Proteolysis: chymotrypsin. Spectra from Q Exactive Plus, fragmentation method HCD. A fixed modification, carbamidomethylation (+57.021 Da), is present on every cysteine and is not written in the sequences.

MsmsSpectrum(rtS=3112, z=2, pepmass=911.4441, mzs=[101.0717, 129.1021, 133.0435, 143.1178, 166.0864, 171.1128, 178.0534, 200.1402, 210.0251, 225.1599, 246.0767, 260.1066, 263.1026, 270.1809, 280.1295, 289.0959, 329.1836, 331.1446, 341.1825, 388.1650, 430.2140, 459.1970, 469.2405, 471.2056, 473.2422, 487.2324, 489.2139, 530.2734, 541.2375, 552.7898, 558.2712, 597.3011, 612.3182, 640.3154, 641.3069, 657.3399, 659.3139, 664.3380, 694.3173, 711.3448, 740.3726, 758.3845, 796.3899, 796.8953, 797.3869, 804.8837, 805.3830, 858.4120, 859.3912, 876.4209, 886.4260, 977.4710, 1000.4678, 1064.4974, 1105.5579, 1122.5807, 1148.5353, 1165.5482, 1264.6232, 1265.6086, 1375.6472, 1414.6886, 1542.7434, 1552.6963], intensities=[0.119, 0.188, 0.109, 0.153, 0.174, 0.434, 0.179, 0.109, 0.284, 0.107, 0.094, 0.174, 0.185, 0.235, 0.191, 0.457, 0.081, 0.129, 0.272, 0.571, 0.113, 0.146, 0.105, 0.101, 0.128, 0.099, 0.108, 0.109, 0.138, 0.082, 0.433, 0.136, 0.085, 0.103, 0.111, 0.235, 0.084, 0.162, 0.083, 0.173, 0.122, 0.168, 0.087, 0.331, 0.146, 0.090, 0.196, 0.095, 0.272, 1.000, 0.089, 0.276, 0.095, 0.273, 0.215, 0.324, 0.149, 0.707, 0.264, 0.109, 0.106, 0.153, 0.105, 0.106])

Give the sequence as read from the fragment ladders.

The uncharged mass of the precursor at m/z 911.4441 (2+) is 1820.874 Da.

y-ion series, C-terminus onward, starting at 19.018 (water plus a proton):
y1 166.0864: +147.0686 = F
y2 280.1295: +114.0431 = N
y 664.3380: +384.2085 = an unassigned stretch
y 876.4209: +212.0829 = a gap that may be D + P (this step gives no order)
y 977.4710: +101.0501 = T
y 1064.4974: +87.0264 = S
y 1165.5482: +101.0508 = T
y 1264.6232: +99.0750 = V
y 1552.6963: +288.0731 = a gap that may be C(+57.02) + Q (this step gives no order)
From the last y ion to the intact peptide (MH+): 269.18 = a gap that may be L/I + R (this step gives no order)

Reading from the N-terminal end, the b series starts at a proton (1.007):
b2 171.1128: +170.1055 = a gap that may be A + V, or G + L/I (this step gives no order)
b3 270.1809: +99.0681 = V
b4 430.2140: +160.0331 = C(+57.02)
b5 558.2712: +128.0572 = Q
b6 657.3399: +99.0687 = V
b7 758.3845: +101.0446 = T
b 1414.6886: +656.3041 = an unassigned stretch
b 1542.7434: +128.0548 = Q
Remaining mass between the last b ion and MH+ - H2O: 261.13 = a gap that may be F + N (this step gives no order)

Across the two ladders, b 1414.6886 to the complement of y 664.3380: 256.14 = a gap that may be K + Q (this step gives no order)

Partial sequence: {170.1055}VCQVTST{212.0829}{256.14}QNF.

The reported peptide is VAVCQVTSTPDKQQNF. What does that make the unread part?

VA weighs 170.106, for the gap of 170.1055.
PD weighs 212.080, for the gap of 212.0829.
KQ weighs 256.154, for the gap of 256.14.
The peptide's calculated mass is 1820.873 Da.

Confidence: 99%
Fragment annotation: 166.0864 is y(1), 280.1295 is y(2), 664.3380 is y(5), 876.4209 is y(7), 977.4710 is y(8), 1064.4974 is y(9), 1165.5482 is y(10), 1264.6232 is y(11), 1552.6963 is y(13), 171.1128 is b(2), 270.1809 is b(3), 430.2140 is b(4), 558.2712 is b(5), 657.3399 is b(6), 758.3845 is b(7), 1414.6886 is b(13), 1542.7434 is b(14), 263.1026 is y(2)-NH3, 858.4120 is y(7)-H2O, 859.3912 is y(7)-NH3, 1148.5353 is y(10)-NH3, 1375.6472 is y(12)-NH3, 541.2375 is b(5)-NH3, 640.3154 is b(6)-NH3, 740.3726 is b(7)-H2O, 143.1178 is a(2), 530.2734 is a(5), 260.1066 is internal-VC, 289.0959 is internal-CQ, 329.1836 is internal-QVT, 331.1446 is internal-AVC, 341.1825 is internal-PDK, 388.1650 is internal-VCQ, 469.2405 is internal-PDKQ, 487.2324 is internal-VCQV, 489.2139 is internal-CQVT, 597.3011 is internal-PDKQQ, 711.3448 is internal-PDKQQN, 101.0717 is imm Q, 133.0435 is imm C(cam)